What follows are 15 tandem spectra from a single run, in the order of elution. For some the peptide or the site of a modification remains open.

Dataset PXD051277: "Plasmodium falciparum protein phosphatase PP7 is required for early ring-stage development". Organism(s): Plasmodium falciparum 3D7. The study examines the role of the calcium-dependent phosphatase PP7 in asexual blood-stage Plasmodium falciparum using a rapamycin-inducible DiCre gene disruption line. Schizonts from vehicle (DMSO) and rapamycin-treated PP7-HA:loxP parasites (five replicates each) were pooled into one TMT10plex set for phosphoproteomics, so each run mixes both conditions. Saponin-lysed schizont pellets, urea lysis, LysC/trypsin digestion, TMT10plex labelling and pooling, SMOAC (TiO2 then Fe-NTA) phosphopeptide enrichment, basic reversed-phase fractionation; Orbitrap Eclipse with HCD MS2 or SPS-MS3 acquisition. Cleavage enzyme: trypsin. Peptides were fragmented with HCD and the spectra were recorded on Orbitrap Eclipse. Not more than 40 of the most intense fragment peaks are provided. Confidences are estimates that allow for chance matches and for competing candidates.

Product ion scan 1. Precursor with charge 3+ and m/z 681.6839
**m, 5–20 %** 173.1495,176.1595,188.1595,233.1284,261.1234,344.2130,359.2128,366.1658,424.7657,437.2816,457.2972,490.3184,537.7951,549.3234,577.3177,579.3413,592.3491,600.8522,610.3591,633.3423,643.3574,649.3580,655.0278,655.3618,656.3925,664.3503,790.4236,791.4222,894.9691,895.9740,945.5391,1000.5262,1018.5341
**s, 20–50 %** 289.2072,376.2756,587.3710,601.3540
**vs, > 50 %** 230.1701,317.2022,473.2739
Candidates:
#1 (tmt)-EK(tmt)NN(deam)ET(ph)NSPNK(tmt) (confidence 55%)
Explained peaks: intact tag (230.1701), b1 (359.2128), y1 (376.2756), b4²⁺ (473.2739), y2 (490.3184), b5²⁺ (537.7951), y3 (587.3710), y4-H2O (656.3925), b4 (945.5391), y7-H3PO4 (1000.5262)

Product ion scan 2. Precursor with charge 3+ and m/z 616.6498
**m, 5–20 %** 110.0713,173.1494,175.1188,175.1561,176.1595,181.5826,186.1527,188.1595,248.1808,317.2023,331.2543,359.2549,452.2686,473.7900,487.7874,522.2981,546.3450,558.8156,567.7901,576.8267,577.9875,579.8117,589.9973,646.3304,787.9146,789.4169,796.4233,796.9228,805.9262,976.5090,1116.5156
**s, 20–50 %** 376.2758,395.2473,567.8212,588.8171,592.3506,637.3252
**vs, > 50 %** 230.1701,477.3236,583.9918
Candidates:
#1 (tmt)-SK(tmt)DNAS(ph)DNTK(tmt) isolated at M+1 (confidence 40%)
#2 (tmt)-SK(tmt)DNASDN(deam)T(ph)K(tmt) (confidence 10%)
Explained peaks for the first candidate: intact tag (230.1701), b1 (317.2023), y1 (376.2758), b3²⁺ (395.2473), b4²⁺ (452.2686), y2 (477.3236), b5²⁺ (487.7874), b6-H3PO4²⁺ (522.2981), b7-H3PO4²⁺ (579.8117)

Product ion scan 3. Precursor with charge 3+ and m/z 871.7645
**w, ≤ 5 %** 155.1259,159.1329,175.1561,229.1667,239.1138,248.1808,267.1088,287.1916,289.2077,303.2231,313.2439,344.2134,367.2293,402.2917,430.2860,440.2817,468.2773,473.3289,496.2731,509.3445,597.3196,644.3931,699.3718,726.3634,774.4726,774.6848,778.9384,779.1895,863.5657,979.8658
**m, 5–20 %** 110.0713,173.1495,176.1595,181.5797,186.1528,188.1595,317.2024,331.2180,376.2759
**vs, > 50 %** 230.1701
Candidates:
#1 (tmt)-THEET(ph)NNETDDGINK(tmt)K(tmt) isolated at M+1 (confidence 40%)
#2 (tmt)-THEETNNET(ph)DDGINK(tmt)K(tmt) isolated at M+1 (confidence 30%)
The peaks do not settle the modification site.
Explained peaks for the first candidate: Imm-H (110.0713), intact tag (230.1701), a1 (303.2231), b1 (331.2180), y1 (376.2759), a2 (440.2817), b2 (468.2773), y5²⁺ (509.3445), b3 (597.3196), b4 (726.3634)

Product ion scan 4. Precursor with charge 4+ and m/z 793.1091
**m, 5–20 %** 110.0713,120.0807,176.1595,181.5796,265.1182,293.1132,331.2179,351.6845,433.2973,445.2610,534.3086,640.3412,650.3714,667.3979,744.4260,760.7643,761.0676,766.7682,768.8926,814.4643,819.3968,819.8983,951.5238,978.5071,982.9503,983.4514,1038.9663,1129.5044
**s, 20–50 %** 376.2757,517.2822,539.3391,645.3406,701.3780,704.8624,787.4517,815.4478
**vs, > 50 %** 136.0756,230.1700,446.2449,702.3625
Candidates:
#1 (tmt)-TN(deam)AQGIY(ph)EESENDEGRDHFQYK(tmt) (confidence 90%)
Explained peaks: Imm-H (110.0713), Imm-F (120.0807), Imm-Y (136.0756), intact tag (230.1700), b1 (331.2179), y1 (376.2757), b2 (446.2449), b3 (517.2822), y2 (539.3391), y8²⁺ (640.3412), b4 (645.3406), y3-NH3 (650.3714), y3 (667.3979), b5 (702.3625), y9²⁺ (704.8624), a6 (787.4517), y4 (814.4643), b6 (815.4478), y11²⁺ (819.3968), y11²⁺ M+1 (819.8983), y5 (951.5238), y14-H2O²⁺ (982.9503), y14-NH3²⁺ (983.4514)

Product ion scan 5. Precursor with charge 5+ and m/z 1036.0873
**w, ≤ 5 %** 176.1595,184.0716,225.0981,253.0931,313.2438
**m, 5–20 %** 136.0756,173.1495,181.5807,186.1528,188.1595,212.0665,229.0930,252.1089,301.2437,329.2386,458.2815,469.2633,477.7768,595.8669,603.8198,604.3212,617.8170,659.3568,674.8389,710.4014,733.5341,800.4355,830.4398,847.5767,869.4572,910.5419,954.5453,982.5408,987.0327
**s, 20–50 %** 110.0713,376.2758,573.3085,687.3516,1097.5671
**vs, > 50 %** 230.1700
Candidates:
#1 (tmt)-VEDNIS(ph)LDHNNNNNNNRVSYEYNNNLDQENDTNQNK(tmt)K(tmt) isolated at M+2 (confidence 90%)
Explained peaks: Imm-H (110.0713), Imm-Y (136.0756), int(DH-CO) (225.0981), int(NN) (229.0930), intact tag (230.1700), int(HN) (252.1089), int(DH) (253.0931), a1 (301.2437), b1 (329.2386), y1 (376.2758), b2 (458.2815), b3 (573.3085), y6²⁺ (595.8669), b9-H3PO4²⁺ (617.8170), a4 (659.3568), b10-H3PO4²⁺ (674.8389), b4 (687.3516), y8²⁺ (710.4014), y2 (733.5341), b5 (800.4355), y10-NH3²⁺ (830.4398), y3 (847.5767), b6-H3PO4 (869.4572), b7-H3PO4 (982.5408), b8-H3PO4 (1097.5671)

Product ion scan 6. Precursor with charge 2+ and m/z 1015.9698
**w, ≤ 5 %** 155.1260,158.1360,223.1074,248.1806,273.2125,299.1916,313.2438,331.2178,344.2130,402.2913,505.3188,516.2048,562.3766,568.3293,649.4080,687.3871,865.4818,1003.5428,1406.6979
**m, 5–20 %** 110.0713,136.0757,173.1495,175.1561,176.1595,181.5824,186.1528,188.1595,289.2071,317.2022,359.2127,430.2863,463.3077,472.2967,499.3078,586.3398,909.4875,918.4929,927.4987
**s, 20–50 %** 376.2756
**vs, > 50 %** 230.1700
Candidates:
#1 (tmt)-SLS(ph)SY(ph)THSESVSK(tmt) isolated at M+1 (confidence 55%)
#2 (tmt)-SLS(ph)SYT(ph)HSESVSK(tmt) isolated at M+1 (confidence 25%)
#3 (tmt)-SLSS(ph)Y(ph)THSESVSK(tmt) isolated at M+1 (confidence 10%)
#4 (tmt)-SLSS(ph)YT(ph)HSESVSK(tmt) isolated at M+1 (confidence 5%)
The peaks do not settle the modification site.
Explained peaks for the first candidate: Imm-H (110.0713), Imm-Y (136.0757), intact tag (230.1700), a1 (289.2071), b1 (317.2022), y1 (376.2756), a2 (402.2913), b2 (430.2863), y2 (463.3077), b3-H3PO4 (499.3078), y3 (562.3766), b4-H3PO4 (586.3398), y4 (649.4080), y6 (865.4818)

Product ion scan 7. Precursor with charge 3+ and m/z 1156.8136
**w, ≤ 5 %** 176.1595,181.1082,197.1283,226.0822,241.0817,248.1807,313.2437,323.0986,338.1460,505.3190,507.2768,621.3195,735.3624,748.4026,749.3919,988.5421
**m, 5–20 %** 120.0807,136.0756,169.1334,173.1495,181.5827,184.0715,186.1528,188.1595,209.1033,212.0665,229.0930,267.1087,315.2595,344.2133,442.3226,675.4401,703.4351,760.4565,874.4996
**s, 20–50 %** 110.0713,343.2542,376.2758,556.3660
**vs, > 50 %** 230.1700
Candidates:
#1 (tmt)-NYNNSNDNYNSNNNYYYDY(ph)NEEK(tmt) isolated at M+2 (confidence 20%)
#2 (tmt)-NYNNSNDNYNSNNNYYY(ph)DYNEEK(tmt) isolated at M+2 (confidence 15%)
#3 (tmt)-NYNNS(ph)NDNYNSNNNYYYDYNEEK(tmt) isolated at M+2 (confidence 10%)
#4 (tmt)-NYNNSNDNY(ph)NSNNNYYYDYNEEK(tmt) isolated at M+2 (confidence 10%)
The peaks do not settle the modification site.
Explained peaks for the first candidate: Imm-Y (136.0756), intact tag (230.1700), b1 (344.2133), y1 (376.2758), y2 (505.3190), b2 (507.2768), b3 (621.3195), b4 (735.3624), y4 (748.4026)

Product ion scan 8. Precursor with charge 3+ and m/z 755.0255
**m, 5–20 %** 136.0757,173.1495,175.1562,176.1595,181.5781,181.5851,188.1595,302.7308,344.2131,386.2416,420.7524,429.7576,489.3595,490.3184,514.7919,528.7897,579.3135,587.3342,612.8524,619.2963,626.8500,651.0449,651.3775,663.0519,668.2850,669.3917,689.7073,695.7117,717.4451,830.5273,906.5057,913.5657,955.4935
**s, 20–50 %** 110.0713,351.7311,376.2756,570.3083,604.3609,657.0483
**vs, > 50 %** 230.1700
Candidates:
#1 (tmt)-K(tmt)DS(ph)SS(ph)ET(ph)LINNK(tmt) (confidence 80%)
#2 (tmt)-K(tmt)DSS(ph)S(ph)ET(ph)LINNK(tmt) (confidence 10%)
#3 (tmt)-K(tmt)DS(ph)S(ph)SET(ph)LINNK(tmt) (confidence 5%)
The peaks do not settle the modification site.
Explained peaks for the first candidate: intact tag (230.1700), b2²⁺ (351.7311), y1 (376.2756), b3-H3PO4²⁺ (386.2416), b4-H3PO4²⁺ (429.7576), y2 (490.3184), y3-NH3 (587.3342), y3 (604.3609), b7-H3PO4²⁺ (668.2850), y4 (717.4451), y5 (830.5273), y6-H3PO4 (913.5657)

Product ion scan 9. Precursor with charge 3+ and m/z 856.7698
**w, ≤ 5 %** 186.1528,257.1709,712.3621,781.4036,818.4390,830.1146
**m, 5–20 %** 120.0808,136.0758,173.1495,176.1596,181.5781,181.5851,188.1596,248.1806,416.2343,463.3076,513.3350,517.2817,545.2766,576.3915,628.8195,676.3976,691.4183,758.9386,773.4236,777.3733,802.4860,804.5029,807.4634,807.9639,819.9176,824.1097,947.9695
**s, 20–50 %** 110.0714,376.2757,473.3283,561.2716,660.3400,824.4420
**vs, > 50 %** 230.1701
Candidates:
#1 (tmt)-GEEPRITEDNNS(ph)LLDISK(tmt) (confidence 98%)
Explained peaks: intact tag (230.1701), y1 (376.2757), b2 (416.2343), y2 (463.3076), a3 (517.2817), b3 (545.2766), y3 (576.3915), b9²⁺ (628.8195), y4 (691.4183), int(PRITED) (712.3621), b12-H3PO4²⁺ (777.3733), b5-NH3 (781.4036), y5 (804.5029), precursor-H3PO4³⁺ (824.1097), b15-H3PO4²⁺ (947.9695)

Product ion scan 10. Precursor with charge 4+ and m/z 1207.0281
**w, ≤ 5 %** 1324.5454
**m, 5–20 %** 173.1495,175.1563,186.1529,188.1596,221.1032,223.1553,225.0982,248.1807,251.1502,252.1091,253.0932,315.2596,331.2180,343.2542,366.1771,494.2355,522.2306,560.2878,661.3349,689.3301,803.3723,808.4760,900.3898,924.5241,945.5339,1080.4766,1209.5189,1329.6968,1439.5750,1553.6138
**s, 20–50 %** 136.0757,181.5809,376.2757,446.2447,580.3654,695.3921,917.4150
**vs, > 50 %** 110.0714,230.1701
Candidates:
#1 (tmt)-TDNENNYEDDNVM(ox)HNQSDYQYDHLLT(ph)PGTEHLDGFK(tmt) isolated at M+2 (confidence 45%)
#2 (tmt)-TDNENNYEDDNVM(ox)HNQS(ph)DYQYDHLLTPGTEHLDGFK(tmt) isolated at M+2 (confidence 25%)
#3 (tmt)-TDNENNYEDDNVM(ox)HNQSDY(ph)QYDHLLTPGTEHLDGFK(tmt) isolated at M+2 (confidence 5%)
#4 (tmt)-TDNENNYEDDNVM(ox)HNQSDYQY(ph)DHLLTPGTEHLDGFK(tmt) isolated at M+2 (confidence 5%)
The peaks do not settle the modification site.
Explained peaks for the first candidate: Imm-H (110.0714), Imm-Y (136.0757), int(HL-CO) (223.1553), int(DH-CO) (225.0982), intact tag (230.1701), int(HL) (251.1502), int(HN) (252.1091), int(DH) (253.0932), b1 (331.2180), int(DHL) (366.1771), y1 (376.2757), b2 (446.2447), int(PGTEH) (522.2306), b3 (560.2878), y3 (580.3654), a4 (661.3349), b4 (689.3301), y4 (695.3921), b5 (803.3723), y5 (808.4760), b6-NH3 (900.3898), b6 (917.4150), y6 (945.5339), b7 (1080.4766), b8 (1209.5189), b9 (1324.5454), y10 (1329.6968), b10 (1439.5750), b11 (1553.6138)

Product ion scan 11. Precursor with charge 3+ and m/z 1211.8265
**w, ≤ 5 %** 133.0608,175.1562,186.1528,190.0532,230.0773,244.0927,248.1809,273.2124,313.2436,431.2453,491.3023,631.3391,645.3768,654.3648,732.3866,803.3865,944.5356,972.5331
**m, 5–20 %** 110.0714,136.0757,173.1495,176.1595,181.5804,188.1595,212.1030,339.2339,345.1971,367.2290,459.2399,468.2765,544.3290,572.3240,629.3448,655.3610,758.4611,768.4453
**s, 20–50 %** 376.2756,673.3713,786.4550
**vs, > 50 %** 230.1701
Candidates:
#1 (tmt)-HTYTT(ph)INNNRTS(ph)DS(ph)IS(ph)NFNYSYDK(tmt) (confidence 10%)
#2 (tmt)-HTYTTINNNRTS(ph)DS(ph)IS(ph)NFNYS(ph)YDK(tmt) (confidence 10%)
#3 (tmt)-HTYTT(ph)INNNRT(ph)S(ph)DS(ph)ISNFNYSYDK(tmt) (confidence 10%)
#4 (tmt)-HTYTT(ph)INNNRT(ph)S(ph)DSIS(ph)NFNYSYDK(tmt) (confidence 5%)
The peaks do not settle the modification site.
Explained peaks for the first candidate: Imm-H (110.0714), Imm-Y (136.0757), intact tag (230.1701), a1 (339.2339), b1 (367.2290), y1 (376.2756), b2 (468.2765), y2 (491.3023), b3 (631.3391), y3 (654.3648), b4 (732.3866)

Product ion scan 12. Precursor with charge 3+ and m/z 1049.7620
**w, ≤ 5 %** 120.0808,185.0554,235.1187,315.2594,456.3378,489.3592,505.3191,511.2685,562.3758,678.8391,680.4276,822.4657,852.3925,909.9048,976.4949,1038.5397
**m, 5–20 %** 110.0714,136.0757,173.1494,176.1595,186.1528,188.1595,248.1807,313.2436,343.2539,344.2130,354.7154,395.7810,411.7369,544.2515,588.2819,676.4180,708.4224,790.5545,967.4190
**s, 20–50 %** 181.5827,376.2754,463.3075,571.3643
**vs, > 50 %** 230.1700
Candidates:
#1 (tmt)-LIDHNSEYNS(ph)DYS(ph)FDS(ph)DNVSK(tmt) (confidence 15%)
#2 (tmt)-LIDHNSEY(ph)NSDYS(ph)FDS(ph)DNVSK(tmt) (confidence 10%)
#3 (tmt)-LIDHNSEY(ph)NS(ph)DYSFDS(ph)DNVSK(tmt) (confidence 10%)
#4 (tmt)-LIDHNSEYNSDY(ph)S(ph)FDS(ph)DNVSK(tmt) (confidence 10%)
The peaks do not settle the modification site.
Explained peaks for the first candidate: Imm-H (110.0714), Imm-F (120.0808), Imm-Y (136.0757), intact tag (230.1700), a1 (315.2594), b1 (343.2539), b4²⁺ (354.7154), y1 (376.2754), b5²⁺ (411.7369), b2 (456.3378), y2 (463.3075), y3 (562.3758), b3 (571.3643), y4 (676.4180), a4 (680.4276), b4 (708.4224), b5 (822.4657), b7 (1038.5397)

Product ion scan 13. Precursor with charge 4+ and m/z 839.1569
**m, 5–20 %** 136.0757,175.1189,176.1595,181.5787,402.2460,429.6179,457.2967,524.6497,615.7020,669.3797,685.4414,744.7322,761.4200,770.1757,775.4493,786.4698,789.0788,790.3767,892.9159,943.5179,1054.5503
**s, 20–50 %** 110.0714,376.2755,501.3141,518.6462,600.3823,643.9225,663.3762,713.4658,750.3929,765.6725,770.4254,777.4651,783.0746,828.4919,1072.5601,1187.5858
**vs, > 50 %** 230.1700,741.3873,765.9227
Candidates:
#1 (tmt)-LNK(tmt)K(tmt)DT(ph)S(ph)DIS(ph)HDEDDLVVINR (confidence 90%)
Explained peaks: Imm-H (110.0714), y1 (175.1189), intact tag (230.1700), y3 (402.2460), b5³⁺ (429.6179), b2 (457.2967), y4 (501.3141), y5 (600.3823), b5²⁺ (643.9225), b6-H3PO4²⁺ (685.4414), y6 (713.4658), y7 (828.4919), y8 (943.5179), y9-H2O (1054.5503), y9 (1072.5601), y10 (1187.5858)

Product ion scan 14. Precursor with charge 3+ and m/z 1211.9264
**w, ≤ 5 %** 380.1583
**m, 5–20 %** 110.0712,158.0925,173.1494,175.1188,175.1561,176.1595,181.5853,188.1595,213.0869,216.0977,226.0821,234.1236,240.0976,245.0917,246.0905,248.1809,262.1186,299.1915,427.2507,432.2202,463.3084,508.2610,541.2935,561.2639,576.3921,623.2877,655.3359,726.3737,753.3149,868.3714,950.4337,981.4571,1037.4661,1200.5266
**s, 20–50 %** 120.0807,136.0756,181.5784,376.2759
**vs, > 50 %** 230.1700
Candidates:
#1 (tmt)-YDDMNILAQGEEPRIT(ph)EDNNSLLDISK(tmt) isolated at M+2 (confidence 50%)
#2 (tmt)-YDDMNILAQGEEPRITEDNNS(ph)LLDISK(tmt) isolated at M+2 (confidence 35%)
The peaks do not settle the modification site.
Explained peaks for the first candidate: Imm-Y (136.0756), intact tag (230.1700), y1 (376.2759), y2 (463.3084), b2 (508.2610), y3 (576.3921), b3 (623.2877), b5 (868.3714), b6 (981.4571), b18²⁺ (1200.5266)

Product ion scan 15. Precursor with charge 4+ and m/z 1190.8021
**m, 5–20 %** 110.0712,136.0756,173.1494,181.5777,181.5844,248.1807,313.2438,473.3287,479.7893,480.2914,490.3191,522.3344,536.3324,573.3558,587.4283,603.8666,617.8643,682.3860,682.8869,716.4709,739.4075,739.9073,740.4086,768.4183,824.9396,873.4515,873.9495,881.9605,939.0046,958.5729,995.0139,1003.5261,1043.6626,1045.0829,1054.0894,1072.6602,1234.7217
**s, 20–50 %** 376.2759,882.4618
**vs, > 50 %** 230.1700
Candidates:
#1 (tmt)-K(tmt)EQGGLYENGNNIEIVGEENIES(ph)DIS(ph)S(ph)K(tmt)DT(ph)NK(tmt) (confidence 75%)
Explained peaks: Imm-Y (136.0756), intact tag (230.1700), y1 (376.2759), b5²⁺ (479.7893), y2 (490.3191), b6²⁺ (536.3324), y3-H3PO4 (573.3558), b1 (587.4283), b7²⁺ (617.8643), b8²⁺ (682.3860), b2 (716.4709), b9²⁺ (739.4075), b9²⁺ M+1 (739.9073), b9²⁺ M+2 (740.4086), b11²⁺ (824.9396), b12-NH3²⁺ (873.4515), b12-NH3²⁺ M+1 (873.9495), b12²⁺ (881.9605), b12²⁺ M+1 (882.4618), b5 (958.5729), b7 (1234.7217)